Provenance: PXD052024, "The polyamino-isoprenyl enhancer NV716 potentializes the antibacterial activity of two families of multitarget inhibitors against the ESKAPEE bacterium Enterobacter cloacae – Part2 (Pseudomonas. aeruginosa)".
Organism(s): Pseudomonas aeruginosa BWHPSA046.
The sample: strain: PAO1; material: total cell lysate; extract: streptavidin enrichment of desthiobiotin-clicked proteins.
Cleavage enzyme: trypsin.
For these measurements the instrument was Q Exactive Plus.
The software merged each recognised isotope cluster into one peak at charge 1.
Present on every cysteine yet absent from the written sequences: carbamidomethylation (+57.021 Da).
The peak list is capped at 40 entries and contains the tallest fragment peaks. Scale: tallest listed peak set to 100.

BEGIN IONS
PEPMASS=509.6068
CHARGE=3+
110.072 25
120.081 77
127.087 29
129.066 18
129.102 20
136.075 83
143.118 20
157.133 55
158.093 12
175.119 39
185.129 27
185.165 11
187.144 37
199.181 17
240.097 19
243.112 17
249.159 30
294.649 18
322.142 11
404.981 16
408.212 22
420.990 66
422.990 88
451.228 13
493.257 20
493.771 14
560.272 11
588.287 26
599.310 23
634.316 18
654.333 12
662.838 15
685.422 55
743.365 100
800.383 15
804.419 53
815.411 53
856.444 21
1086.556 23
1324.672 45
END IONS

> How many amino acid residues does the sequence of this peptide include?
Length: 14 residues.

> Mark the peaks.
110.07	immonium H
120.08	immonium F
157.13	a2
158.09	y1-NH3
175.12	y1
185.13	b2
294.65	y4^2+
408.21	y7^2+
451.23	y3
493.26	y9^2+
588.29	y4
599.31	b6
662.84	y12-H2O^2+
815.41	y7
1086.56	y10
1324.67	y12-H2O

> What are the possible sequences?
ALQQTGLAGVHFER
Confidence in the match: 99%